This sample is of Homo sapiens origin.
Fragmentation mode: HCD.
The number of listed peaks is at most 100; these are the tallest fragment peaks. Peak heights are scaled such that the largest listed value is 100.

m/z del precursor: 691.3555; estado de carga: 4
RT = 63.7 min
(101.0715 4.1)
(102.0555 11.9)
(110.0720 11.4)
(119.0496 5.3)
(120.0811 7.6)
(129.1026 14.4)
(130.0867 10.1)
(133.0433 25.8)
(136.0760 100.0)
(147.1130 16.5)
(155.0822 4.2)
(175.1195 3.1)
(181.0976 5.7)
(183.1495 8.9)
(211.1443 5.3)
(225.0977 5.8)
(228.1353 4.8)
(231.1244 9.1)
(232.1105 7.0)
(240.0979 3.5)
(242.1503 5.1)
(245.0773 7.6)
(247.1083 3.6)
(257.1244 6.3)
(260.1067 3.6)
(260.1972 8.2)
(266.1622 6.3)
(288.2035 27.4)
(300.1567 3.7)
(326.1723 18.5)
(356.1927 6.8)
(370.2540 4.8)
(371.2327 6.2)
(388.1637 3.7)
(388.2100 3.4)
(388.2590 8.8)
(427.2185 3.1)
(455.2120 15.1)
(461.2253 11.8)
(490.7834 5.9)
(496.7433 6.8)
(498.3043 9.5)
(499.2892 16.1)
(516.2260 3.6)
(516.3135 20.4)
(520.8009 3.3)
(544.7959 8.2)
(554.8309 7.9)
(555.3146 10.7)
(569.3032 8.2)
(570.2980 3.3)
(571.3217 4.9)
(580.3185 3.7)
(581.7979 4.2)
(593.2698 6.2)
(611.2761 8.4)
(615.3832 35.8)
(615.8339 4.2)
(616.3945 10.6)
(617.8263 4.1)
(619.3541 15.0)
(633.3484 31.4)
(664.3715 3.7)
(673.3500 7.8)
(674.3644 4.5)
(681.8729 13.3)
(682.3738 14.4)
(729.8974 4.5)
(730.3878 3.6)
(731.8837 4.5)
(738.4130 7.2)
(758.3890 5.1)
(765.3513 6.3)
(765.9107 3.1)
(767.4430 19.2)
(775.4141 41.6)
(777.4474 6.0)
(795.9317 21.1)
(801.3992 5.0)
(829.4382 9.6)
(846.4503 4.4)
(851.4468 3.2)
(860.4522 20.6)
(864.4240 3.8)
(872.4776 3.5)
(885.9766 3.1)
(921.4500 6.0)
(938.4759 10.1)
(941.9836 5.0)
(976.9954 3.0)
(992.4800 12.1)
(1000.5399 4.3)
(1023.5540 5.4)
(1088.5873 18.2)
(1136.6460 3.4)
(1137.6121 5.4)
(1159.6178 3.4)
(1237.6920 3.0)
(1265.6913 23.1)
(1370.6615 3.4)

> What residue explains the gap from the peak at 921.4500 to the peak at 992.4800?
Measured gap 71.0300 versus residue mass 71.0371: a match to alanine (A).

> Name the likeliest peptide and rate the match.
1. SHTSPTPGVGALGAALDAAPSHPVPADLR: high

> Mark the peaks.
175.1195 [y1], 288.2035 [y2], 571.3217 [y5], 767.4430 [y7], 1088.5873 [y10], 544.7959 [y10++], 1159.6178 [y11], 580.3185 [y11++], 615.8339 [y12++], 673.3500 [y13++], 729.8974 [y14++], 829.4382 [y17++], 885.9766 [y18++], 225.0977 [b2], 611.2761 [b6], 765.3513 [b8], 864.4240 [b9], 921.4500 [b10], 461.2253 [b10++], 992.4800 [b11], 496.7433 [b11++], 581.7979 [b13++], 593.2698 [b6-H2O], 228.1353 [int(VGA)], 242.1503 [int(GAL)], 300.1567 [int(ALD)], 110.0720 [imm. H]

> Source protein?
Long-chain fatty acid transport protein 5 (SLC27A5, Q9Y2P5), residues 253 to 281.